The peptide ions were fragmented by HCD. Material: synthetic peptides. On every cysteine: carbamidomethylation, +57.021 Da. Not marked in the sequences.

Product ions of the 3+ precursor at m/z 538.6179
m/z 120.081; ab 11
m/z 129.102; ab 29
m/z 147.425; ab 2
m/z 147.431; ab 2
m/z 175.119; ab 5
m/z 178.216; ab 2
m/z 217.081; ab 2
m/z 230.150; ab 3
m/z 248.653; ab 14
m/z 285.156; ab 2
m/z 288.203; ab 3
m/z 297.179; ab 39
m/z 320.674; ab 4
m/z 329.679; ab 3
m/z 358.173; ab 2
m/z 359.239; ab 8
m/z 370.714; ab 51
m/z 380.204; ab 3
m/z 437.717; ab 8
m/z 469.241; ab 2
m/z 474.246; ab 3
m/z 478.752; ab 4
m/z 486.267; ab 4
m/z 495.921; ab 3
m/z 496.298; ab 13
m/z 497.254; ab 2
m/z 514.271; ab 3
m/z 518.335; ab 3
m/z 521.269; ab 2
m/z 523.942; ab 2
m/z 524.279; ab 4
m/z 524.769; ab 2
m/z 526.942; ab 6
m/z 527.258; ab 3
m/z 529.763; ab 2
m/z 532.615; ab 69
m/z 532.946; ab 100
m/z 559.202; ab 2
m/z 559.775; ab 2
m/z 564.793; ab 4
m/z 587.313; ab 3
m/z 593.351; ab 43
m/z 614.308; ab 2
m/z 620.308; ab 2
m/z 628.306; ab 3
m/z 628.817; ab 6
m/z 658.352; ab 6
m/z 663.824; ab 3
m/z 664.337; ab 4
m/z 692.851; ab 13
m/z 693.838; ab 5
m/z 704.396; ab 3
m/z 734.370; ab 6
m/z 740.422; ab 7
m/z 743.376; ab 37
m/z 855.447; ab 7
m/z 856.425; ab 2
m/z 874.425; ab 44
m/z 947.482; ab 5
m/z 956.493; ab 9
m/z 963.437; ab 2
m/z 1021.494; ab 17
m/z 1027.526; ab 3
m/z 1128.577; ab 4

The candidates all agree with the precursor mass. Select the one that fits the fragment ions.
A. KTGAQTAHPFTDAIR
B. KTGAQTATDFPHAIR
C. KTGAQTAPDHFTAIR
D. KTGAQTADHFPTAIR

Choice B (KTGAQTATDFPHAIR).

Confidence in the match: 99%
Peak annotations: 120.08 Imm-F | 175.12 y1 | 217.08 internal TD | 230.15 b2 | 248.65 y4++ | 285.16 b6-H2O++ | 288.20 y2 | 297.18 y5++ | 320.67 b7-H2O++ | 329.68 b7++ | 358.17 internal TGAQ | 359.24 y3 | 370.71 y6++ | 380.20 b8++ | 437.72 b9++ | 469.24 b5-NH3 | 478.75 y8++ | 486.27 b5 | 495.92 y14+++ | 496.30 y4 | 514.27 y9++ | 532.62 p-H2O+++ | 532.95 p-NH3+++ | 559.78 b11++ | 564.79 y10++ | 587.31 b6 | 593.35 y5 | 620.31 y11-NH3++ | 628.31 b12++ | 628.82 y11++ | 658.35 b7 | 663.82 b13++ | 664.34 y12++ | 692.85 y13++ | 734.37 y14-H2O++ | 740.42 y6 | 743.38 y14++ | 855.45 y7 | 874.43 b9 | 956.49 y8 | 1021.49 b10 | 1027.53 y9 | 1128.58 y10